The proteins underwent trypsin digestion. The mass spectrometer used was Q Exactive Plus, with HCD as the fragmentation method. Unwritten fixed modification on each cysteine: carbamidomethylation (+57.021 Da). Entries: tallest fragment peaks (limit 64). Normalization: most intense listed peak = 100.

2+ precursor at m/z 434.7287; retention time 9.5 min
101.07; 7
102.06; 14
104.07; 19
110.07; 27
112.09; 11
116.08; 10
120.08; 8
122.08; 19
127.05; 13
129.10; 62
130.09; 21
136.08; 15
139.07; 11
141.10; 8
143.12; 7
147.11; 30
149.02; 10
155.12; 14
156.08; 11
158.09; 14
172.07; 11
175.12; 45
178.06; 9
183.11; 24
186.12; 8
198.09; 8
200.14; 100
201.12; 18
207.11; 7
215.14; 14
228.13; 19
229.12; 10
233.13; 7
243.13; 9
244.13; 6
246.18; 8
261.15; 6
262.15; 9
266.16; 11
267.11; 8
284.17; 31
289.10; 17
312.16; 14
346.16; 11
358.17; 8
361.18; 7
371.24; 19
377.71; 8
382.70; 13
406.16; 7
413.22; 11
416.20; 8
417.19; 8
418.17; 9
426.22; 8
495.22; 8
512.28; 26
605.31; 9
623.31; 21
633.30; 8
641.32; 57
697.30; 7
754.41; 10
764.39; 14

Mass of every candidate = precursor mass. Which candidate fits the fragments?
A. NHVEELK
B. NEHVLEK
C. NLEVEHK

Chosen: C (NLEVEHK).

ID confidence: confident
Peak assignments: 200.14 is a2, 129.10 is y1-H2O, 641.32 is y5, 284.17 is y2, 147.11 is y1, 110.07 is immonium H, 512.28 is y4, 623.31 is y5-H2O, 130.09 is y1-NH3, 228.13 is b2, 312.16 is y5-H2O 2+, 102.06 is immonium E, 266.16 is y2-H2O, 413.22 is y3, 754.41 is y6, 377.71 is y6 2+, 426.22 is precursor-NH3 2+, 495.22 is int EVEH